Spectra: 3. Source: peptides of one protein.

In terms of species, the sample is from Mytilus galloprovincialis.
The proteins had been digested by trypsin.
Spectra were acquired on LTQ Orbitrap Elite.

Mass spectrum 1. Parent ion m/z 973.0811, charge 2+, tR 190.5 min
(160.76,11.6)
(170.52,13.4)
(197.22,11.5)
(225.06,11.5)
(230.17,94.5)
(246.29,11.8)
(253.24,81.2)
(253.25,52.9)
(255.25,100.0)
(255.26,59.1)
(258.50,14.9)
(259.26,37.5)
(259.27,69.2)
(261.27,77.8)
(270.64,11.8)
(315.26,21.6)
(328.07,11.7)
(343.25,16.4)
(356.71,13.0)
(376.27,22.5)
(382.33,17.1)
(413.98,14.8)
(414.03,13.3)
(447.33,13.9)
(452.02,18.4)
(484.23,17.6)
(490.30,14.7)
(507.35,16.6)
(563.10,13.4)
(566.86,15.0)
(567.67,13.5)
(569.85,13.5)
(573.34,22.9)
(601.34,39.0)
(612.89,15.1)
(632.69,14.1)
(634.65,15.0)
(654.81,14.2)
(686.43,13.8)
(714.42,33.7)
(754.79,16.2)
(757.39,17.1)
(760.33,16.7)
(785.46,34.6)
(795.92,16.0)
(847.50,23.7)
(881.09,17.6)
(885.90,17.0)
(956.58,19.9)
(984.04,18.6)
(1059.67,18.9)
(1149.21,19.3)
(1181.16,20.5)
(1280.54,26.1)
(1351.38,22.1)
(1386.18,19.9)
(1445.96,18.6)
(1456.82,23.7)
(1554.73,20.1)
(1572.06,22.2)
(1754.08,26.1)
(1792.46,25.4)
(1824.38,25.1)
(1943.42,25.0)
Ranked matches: {"[TMT6plex]-IEELATLVQLTEK[TMT6plex]": 0.95}
Fragment annotation: 230.17 [whole tag], 315.26 [a(1)], 343.25 [b(1)], 376.27 [y(1)], 573.34 [a(3)], 601.34 [b(3)], 686.43 [a(4)], 714.42 [b(4)], 785.46 [b(5)], 847.50 [y(5)], 1059.67 [y(7)], 1456.82 [y(11)-NH3]

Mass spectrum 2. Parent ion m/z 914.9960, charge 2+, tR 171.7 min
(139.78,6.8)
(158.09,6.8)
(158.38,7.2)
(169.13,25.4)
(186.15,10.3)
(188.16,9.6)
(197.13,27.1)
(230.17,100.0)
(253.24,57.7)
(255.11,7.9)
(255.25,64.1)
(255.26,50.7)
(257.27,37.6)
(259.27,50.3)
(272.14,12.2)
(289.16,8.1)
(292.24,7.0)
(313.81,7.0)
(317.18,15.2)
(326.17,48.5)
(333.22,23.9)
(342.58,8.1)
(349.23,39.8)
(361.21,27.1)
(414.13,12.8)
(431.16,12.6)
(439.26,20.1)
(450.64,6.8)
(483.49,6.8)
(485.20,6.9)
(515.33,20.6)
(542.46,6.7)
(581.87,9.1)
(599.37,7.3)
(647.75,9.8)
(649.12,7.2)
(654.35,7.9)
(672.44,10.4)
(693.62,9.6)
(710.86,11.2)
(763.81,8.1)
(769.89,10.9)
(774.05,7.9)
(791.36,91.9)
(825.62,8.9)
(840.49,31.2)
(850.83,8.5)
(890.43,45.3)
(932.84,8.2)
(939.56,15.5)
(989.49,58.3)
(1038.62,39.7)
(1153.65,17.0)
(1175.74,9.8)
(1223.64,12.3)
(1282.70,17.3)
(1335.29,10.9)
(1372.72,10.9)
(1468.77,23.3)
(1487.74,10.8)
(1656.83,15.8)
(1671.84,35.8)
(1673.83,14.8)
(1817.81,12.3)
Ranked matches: {"[TMT6plex]-MWEDVVPVEIINR": 0.99}
Fragment annotation: 158.09 [y(1)-NH3], 230.17 [whole tag], 272.14 [y(2)-NH3], 289.16 [y(2)], 326.17 [int. PVE], 333.22 [a(1)], 361.21 [b(1)], 431.16 [int. WED], 439.26 [int. PVEI], 515.33 [y(4)], 791.36 [b(4)], 840.49 [y(7)], 890.43 [b(5)], 939.56 [y(8)], 989.49 [b(6)], 1038.62 [y(9)], 1153.65 [y(10)], 1282.70 [y(11)], 1468.77 [y(12)]

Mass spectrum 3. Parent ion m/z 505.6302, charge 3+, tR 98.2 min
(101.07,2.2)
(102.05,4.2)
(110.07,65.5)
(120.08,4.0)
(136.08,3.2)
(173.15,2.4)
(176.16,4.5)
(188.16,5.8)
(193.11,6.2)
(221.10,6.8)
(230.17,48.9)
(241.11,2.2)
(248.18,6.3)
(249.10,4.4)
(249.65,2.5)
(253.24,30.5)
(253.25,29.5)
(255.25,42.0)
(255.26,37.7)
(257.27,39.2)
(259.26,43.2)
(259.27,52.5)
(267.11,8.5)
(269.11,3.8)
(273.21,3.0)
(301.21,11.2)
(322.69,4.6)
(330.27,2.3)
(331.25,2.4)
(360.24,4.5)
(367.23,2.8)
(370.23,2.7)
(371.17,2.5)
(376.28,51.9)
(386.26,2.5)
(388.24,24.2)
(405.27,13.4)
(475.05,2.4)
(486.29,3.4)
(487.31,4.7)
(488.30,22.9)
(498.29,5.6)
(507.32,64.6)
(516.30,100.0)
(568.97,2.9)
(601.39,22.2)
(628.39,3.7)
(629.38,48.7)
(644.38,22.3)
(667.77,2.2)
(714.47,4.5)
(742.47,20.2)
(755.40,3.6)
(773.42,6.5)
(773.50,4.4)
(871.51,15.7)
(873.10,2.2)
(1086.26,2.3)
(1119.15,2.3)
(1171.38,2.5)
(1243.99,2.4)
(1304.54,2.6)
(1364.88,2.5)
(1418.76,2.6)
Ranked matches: {"[TMT6plex]-ASQILEHMK[TMT6plex]": 0.99}
Fragment annotation: 101.07 [imm(Q)], 102.05 [imm(E)], 110.07 [imm(H)], 230.17 [whole tag], 241.11 [int. HM-CO], 249.10 [int. EH-H2O], 267.11 [int. EH], 269.11 [int. HM], 273.21 [a(1)], 301.21 [b(1)], 322.69 [y(3)^2], 360.24 [a(2)], 370.23 [b(2)-H2O], 376.28 [y(1)], 388.24 [b(2)], 488.30 [a(3)], 498.29 [b(3)-H2O], 507.32 [y(2)], 516.30 [b(3)], 601.39 [a(4)], 629.38 [b(4)], 644.38 [y(3)], 714.47 [a(5)], 742.47 [b(5)], 755.40 [y(4)-H2O], 773.42 [y(4)], 871.51 [b(6)]

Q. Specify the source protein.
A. Leucine-rich PPR motif-containing protein, mitochondrial (MGAL_10B060224, A0A8B6CJW3).

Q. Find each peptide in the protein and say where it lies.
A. ASQILEHMK (207-215), MWEDVVPVEIINR (323-335), IEELATLVQLTEK (865-877).

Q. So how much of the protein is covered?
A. Coverage: 35 of 988 residues, 4%.